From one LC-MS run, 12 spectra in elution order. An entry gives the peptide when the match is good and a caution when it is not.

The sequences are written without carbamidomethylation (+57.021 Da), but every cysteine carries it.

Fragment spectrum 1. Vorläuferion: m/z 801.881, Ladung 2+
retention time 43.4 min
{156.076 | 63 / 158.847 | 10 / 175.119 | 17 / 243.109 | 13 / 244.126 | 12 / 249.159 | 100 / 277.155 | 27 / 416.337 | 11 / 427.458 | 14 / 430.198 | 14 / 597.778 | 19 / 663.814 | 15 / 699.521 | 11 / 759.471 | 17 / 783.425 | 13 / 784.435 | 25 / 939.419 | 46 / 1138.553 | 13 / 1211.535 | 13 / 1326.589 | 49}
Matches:
1. YLATSQPRPDSSGSH [75%]
What each peak is: 156.076 -> y(1)+ | 243.109 -> y(2)+ | 249.159 -> a(2)+ | 277.155 -> b(2)+ | 663.814 -> y(13)++ | 939.419 -> y(9)+ | 1326.589 -> y(13)+

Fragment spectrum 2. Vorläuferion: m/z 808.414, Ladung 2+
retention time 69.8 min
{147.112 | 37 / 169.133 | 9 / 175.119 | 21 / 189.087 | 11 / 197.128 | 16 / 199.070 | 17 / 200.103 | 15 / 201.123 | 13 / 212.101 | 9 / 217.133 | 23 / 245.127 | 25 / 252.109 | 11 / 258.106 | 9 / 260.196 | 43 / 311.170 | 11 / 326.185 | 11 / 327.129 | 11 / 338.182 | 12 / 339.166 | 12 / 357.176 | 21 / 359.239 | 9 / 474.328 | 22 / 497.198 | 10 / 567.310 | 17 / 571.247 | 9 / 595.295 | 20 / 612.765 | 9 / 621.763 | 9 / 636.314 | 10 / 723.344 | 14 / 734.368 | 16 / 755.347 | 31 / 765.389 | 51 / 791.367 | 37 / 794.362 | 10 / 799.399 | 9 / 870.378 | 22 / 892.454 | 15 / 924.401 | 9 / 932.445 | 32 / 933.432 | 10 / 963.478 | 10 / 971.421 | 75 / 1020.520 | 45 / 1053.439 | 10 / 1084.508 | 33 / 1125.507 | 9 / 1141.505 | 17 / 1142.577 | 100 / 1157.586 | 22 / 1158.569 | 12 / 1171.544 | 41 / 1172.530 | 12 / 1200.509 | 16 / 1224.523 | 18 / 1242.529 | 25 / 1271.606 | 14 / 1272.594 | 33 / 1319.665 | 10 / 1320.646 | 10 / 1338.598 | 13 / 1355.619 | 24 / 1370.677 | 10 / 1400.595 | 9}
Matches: not identified

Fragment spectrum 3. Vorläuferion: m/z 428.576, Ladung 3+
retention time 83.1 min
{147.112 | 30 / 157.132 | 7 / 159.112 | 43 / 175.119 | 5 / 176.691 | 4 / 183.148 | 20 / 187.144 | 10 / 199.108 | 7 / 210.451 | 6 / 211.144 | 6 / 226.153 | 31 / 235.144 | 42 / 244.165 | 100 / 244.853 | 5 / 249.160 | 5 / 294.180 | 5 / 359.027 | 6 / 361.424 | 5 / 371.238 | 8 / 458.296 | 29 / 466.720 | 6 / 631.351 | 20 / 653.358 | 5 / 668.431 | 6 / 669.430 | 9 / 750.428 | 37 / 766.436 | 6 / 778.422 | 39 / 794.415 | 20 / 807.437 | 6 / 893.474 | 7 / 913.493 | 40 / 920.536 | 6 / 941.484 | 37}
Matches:
1. VYTIRPYFPK [85%]
What each peak is: 147.112 -> y(1)+ | 226.153 -> y(2)-H2O+ | 235.144 -> a(2)+ | 244.165 -> y(2)+ | 371.238 -> int(TIR) | 807.437 -> y(6)+ | 893.474 -> b(7)+ | 920.536 -> y(7)+

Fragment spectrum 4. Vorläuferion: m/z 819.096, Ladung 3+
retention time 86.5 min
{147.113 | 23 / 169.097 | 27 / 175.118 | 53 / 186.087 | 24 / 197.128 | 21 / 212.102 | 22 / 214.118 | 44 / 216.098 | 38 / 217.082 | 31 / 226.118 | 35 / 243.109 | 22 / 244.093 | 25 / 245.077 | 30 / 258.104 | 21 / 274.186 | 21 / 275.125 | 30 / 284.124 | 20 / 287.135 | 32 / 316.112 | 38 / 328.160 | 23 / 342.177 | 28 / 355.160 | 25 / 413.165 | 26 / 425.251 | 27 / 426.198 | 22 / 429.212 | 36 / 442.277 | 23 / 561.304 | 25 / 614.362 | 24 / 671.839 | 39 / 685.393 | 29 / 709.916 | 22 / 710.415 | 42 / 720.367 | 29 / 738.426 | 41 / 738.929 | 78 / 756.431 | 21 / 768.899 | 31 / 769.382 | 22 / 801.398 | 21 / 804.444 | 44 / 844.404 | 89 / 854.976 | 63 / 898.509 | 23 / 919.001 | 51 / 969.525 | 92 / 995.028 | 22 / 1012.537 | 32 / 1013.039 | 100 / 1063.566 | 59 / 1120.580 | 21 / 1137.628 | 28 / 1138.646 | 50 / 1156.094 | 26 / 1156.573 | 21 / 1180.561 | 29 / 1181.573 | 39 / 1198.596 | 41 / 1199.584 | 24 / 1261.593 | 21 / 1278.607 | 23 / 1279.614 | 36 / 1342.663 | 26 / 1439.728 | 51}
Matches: not identified

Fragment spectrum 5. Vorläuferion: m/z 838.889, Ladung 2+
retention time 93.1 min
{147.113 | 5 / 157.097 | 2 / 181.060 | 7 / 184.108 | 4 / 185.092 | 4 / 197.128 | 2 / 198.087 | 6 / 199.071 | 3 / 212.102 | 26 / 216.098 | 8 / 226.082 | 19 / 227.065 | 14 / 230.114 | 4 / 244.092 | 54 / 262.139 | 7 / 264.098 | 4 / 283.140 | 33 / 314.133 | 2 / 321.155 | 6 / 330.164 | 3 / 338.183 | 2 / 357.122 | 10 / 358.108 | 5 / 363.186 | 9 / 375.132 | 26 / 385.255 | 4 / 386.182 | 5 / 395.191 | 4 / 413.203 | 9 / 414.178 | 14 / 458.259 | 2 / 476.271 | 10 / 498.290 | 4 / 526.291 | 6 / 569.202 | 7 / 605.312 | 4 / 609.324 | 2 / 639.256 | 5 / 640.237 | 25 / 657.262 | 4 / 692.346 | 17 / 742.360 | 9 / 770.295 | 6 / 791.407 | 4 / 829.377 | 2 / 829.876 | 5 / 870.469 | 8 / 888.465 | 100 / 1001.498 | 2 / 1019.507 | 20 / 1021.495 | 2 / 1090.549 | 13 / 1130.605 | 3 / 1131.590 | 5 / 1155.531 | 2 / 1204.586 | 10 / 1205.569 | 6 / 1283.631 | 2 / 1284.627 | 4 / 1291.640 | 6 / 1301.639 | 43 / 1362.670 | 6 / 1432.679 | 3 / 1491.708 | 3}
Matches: none found

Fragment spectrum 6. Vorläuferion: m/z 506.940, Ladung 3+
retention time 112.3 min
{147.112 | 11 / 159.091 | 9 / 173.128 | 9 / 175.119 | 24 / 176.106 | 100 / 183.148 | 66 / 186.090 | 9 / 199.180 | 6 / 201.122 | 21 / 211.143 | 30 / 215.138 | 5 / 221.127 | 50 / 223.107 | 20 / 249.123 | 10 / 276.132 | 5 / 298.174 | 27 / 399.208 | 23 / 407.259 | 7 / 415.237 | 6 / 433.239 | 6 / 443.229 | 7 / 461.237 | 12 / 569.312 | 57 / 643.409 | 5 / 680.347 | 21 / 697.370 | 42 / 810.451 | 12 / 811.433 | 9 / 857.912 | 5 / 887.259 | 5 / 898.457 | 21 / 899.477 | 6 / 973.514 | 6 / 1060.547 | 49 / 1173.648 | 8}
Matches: unknown

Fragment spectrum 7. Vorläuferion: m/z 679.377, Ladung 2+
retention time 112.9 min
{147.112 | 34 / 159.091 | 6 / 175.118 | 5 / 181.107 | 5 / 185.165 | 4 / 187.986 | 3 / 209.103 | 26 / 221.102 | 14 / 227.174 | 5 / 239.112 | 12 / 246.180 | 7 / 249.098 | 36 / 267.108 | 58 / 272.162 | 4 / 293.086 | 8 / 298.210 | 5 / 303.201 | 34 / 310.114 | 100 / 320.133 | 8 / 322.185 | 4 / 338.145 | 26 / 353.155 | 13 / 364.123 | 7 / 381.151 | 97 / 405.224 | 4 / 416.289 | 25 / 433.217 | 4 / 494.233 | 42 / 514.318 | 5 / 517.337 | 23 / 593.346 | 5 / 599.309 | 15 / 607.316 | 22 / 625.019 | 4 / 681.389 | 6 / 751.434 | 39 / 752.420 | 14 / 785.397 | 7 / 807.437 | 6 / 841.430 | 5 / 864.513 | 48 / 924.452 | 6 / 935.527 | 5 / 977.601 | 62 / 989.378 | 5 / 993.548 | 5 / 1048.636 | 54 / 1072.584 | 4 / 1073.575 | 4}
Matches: unassigned

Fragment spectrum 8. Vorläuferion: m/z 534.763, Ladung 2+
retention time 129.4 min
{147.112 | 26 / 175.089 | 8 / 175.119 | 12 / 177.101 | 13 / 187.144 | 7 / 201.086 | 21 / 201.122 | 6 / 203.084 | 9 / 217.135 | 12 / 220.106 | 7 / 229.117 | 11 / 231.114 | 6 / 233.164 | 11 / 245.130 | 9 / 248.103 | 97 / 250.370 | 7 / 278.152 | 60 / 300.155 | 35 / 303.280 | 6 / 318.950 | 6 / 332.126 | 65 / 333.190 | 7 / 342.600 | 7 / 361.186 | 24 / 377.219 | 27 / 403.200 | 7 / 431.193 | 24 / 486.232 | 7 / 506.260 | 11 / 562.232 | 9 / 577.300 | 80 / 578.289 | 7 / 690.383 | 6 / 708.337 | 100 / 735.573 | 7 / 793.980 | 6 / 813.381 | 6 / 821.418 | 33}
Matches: unknown

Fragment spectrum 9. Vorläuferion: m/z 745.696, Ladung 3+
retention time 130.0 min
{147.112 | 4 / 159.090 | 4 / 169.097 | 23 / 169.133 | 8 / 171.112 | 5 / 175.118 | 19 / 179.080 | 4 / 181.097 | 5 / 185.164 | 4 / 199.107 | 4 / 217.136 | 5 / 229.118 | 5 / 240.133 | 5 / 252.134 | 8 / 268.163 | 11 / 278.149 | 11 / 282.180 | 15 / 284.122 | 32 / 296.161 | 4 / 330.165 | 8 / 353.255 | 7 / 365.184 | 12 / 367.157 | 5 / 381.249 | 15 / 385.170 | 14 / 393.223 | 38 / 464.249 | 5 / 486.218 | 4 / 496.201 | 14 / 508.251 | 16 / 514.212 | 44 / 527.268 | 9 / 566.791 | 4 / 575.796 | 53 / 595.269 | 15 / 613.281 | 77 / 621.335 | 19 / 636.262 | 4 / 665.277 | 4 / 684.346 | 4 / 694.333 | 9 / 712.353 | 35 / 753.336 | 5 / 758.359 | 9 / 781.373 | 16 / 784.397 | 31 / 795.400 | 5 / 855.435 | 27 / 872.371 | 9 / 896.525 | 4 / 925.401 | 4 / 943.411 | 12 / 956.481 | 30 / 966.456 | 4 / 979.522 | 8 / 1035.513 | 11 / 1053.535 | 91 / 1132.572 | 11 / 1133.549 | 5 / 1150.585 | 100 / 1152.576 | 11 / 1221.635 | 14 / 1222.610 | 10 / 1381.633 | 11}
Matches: unassigned

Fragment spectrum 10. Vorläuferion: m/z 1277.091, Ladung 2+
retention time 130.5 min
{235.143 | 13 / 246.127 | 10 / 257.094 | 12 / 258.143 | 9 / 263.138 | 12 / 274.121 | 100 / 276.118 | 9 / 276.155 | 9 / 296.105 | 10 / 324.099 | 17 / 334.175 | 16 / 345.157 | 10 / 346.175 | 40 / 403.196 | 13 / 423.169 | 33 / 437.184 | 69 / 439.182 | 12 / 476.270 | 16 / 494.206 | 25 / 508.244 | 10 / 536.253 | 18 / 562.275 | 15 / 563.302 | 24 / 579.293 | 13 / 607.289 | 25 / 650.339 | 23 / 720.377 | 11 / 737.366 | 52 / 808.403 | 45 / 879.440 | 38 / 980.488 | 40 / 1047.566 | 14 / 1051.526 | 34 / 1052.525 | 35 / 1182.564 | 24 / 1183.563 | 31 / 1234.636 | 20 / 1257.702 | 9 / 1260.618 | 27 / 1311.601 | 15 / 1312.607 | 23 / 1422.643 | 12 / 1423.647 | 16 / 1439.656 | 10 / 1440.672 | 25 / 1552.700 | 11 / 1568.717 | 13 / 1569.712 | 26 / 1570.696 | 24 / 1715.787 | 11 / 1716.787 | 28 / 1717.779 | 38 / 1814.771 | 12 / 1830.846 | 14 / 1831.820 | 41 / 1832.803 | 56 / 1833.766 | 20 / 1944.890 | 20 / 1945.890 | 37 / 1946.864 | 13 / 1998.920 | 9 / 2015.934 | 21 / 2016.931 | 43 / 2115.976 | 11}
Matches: no peptide assigned

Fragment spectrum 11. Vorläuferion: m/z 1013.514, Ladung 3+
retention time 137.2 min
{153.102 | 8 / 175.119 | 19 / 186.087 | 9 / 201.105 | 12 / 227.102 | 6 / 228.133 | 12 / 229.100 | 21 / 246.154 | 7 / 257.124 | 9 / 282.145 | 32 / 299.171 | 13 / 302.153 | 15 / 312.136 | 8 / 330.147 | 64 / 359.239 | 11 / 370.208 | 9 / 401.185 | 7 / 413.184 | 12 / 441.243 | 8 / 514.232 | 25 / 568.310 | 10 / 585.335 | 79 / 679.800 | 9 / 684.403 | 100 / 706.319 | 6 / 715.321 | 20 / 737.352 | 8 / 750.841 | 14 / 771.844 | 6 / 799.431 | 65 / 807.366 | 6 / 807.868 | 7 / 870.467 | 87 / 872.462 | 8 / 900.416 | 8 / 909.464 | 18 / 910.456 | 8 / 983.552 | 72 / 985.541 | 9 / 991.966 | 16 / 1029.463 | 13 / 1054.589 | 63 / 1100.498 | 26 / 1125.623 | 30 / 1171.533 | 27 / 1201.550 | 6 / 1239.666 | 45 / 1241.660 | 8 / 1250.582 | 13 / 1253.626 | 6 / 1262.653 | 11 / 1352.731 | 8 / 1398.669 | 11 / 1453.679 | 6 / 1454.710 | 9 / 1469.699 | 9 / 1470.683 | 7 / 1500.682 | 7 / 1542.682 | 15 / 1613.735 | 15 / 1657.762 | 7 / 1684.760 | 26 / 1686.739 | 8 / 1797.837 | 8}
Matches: unassigned

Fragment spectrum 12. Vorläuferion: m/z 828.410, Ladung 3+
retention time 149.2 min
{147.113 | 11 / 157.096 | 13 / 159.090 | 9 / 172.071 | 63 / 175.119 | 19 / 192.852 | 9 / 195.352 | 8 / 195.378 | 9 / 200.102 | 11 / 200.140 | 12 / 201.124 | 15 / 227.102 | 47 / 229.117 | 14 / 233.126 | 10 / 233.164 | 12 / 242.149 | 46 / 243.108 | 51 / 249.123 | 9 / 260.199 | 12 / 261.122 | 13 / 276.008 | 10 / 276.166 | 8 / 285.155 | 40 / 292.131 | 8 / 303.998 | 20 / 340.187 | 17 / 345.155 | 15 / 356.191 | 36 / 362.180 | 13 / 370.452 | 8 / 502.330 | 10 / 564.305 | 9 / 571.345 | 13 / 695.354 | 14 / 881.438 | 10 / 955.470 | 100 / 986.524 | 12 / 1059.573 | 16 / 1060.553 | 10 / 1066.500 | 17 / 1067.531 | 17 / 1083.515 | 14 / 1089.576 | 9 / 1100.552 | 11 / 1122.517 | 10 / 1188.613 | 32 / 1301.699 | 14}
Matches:
1. GNAFPEIFYTFLQPYMAQFAK [90%]
What each peak is: 147.113 -> y(1)+ | 172.071 -> b(2)+ | 200.140 -> y(2)-H2O+ | 201.124 -> y(2)-NH3+ | 243.108 -> b(3)+ | 340.187 -> int(PEI) | 564.305 -> y(5)+ | 695.354 -> y(6)+ | 955.470 -> y(8)+ | 1066.500 -> y(9)-NH3+ | 1083.515 -> y(9)+ | 1122.517 -> b(10)-H2O+

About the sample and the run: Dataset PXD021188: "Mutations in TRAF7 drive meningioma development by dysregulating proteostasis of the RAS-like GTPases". The biological source of the sample is Homo sapiens. Tryptic digests of meningeal cells; about 3 µg peptides on an Ultimate 3000 RSLCnano with in-house C18 column and 140 min gradient, coupled to a Q Exactive HF; data-dependent top-16 acquisition, positive mode, HCD. Recorded for this sample: material: primary meningeal cells; extract: tryptic digest, total proteome. The peptides result from digestion with trypsin. Data were collected on Q Exactive HF.